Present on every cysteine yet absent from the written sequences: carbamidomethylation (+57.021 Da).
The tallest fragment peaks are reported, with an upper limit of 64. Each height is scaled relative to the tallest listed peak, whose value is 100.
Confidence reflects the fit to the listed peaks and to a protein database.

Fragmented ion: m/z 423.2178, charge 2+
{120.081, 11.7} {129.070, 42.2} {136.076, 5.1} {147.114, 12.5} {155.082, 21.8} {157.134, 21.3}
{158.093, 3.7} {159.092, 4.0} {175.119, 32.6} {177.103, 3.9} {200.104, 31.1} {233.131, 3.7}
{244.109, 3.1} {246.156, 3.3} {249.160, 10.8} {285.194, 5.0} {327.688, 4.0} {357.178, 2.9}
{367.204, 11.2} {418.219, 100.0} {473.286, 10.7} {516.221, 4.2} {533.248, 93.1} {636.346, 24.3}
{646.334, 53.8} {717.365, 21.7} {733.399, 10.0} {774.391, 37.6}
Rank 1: AGALDGWR
Assignment confidence: near certain
Monoisotopic mass: 844.4192 Da
Precursor mass error: +2.2 ppm
Matched intensity: 66%
Cleavages seen: 6 of 7
Order not shown by the fragments: G6-W7
Peak annotations:
158.093  y1-NH3
159.092  imm(W)
175.119  y1
200.104  b3
244.109  GW internal
357.178  GALD internal
418.219  y3
516.221  y4-NH3
533.248  y4
646.334  y5
717.365  y6
774.391  y7

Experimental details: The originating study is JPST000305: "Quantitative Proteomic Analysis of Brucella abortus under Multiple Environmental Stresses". Source species: Brucella abortus. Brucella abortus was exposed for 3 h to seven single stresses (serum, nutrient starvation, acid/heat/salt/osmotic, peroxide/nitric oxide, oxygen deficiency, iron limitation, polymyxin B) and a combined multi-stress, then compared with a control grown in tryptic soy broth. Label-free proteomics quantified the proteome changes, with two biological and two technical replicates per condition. Sample details: strain: 104-M; material: cells. Protease: trypsin. Instrument: Q Exactive.